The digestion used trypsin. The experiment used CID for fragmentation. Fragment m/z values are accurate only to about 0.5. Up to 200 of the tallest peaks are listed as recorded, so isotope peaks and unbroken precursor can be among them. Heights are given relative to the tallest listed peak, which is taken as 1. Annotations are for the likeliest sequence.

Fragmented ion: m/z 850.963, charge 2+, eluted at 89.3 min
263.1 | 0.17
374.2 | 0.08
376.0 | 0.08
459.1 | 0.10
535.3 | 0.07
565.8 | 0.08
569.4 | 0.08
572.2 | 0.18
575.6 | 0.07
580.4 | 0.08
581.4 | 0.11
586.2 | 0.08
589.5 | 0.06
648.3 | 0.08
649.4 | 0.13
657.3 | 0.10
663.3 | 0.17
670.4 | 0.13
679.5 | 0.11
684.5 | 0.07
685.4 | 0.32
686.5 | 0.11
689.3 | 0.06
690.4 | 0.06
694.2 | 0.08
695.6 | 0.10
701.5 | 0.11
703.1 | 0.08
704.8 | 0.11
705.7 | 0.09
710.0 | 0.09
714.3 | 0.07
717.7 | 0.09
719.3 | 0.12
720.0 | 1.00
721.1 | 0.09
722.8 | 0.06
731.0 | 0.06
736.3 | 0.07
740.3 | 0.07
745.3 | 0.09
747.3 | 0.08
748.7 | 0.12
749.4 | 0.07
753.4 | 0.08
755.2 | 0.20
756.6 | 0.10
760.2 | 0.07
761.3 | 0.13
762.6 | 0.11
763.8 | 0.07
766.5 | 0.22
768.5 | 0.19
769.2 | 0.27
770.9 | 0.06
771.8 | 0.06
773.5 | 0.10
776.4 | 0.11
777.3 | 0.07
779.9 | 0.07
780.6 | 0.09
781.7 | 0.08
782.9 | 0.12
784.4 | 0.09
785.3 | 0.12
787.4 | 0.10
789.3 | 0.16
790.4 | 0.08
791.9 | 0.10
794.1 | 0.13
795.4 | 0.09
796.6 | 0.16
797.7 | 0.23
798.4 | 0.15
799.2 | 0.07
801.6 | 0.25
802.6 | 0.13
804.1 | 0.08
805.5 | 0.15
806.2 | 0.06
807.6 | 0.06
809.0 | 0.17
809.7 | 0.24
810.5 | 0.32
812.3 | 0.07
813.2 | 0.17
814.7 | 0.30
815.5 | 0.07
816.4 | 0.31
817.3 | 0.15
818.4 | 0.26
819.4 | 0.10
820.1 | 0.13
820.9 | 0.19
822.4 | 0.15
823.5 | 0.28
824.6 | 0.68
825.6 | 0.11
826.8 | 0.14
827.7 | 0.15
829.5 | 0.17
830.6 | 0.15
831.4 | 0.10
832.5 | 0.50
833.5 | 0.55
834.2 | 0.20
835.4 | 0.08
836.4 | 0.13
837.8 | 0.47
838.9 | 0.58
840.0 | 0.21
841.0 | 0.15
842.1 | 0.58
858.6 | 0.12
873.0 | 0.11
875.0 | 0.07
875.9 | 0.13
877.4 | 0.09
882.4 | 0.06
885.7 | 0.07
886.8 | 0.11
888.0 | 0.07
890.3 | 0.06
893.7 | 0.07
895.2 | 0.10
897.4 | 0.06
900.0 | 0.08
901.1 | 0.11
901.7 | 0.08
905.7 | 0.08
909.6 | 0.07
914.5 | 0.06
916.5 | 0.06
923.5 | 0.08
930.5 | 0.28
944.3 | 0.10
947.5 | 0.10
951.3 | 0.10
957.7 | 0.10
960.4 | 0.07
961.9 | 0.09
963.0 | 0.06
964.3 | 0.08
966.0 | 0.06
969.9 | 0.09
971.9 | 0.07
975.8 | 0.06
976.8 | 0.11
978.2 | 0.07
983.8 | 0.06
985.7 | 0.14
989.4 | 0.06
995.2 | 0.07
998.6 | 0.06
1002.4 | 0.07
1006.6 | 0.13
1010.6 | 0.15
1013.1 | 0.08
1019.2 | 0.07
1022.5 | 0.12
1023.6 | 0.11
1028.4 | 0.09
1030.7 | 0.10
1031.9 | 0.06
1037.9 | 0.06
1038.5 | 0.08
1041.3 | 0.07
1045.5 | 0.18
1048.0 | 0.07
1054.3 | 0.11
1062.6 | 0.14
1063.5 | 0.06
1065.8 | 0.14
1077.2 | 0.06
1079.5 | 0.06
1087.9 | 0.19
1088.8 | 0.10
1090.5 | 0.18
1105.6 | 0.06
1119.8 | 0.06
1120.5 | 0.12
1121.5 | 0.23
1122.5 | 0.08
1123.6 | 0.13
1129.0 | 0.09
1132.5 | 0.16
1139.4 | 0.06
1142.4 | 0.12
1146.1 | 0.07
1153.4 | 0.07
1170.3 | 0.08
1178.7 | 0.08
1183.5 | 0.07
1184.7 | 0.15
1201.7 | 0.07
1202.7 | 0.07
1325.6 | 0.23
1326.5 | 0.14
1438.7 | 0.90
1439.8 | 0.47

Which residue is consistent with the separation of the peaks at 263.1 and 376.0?
Gap of 112.9 observed, consistent with residue mass 113.1 for leucine or isoleucine (L/I).

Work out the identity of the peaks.
| m/z | ion |
|---|---|
| 720.0 | b13^2+ |
| 1438.7 | b13 |
| 842.1 | prec-H2O^2+ |
| 1439.8 | b13 M+1 |
| 1325.6 | b12 |
| 1121.5 | b10 |
| 263.1 | y2 |
| 1326.5 | b12 M+1 |
| 1022.5 | b9 |
| 1120.5 | y10 |
| 581.4 | b5 |
| 951.3 | b8 |
| 376.0 | y3 |
| 580.4 | y5 |
| 1122.5 | b10 M+1 |
| 1178.7 | b11 |

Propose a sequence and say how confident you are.
RPVLDPC(+57.02)LAVGFLPF
Estimated confidence: 0.99

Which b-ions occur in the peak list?
b5, b8, b9, b10, b11, b12 and b13.

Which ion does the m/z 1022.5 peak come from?
What appears at m/z 1022.5 is b9, namely the first 9 residues (RPVLDPCLA), charge 1+.

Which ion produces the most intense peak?
The signal at m/z 720.0 is annotated b13^2+: the first 13 residues (RPVLDPCLAVGFL), charge 2+.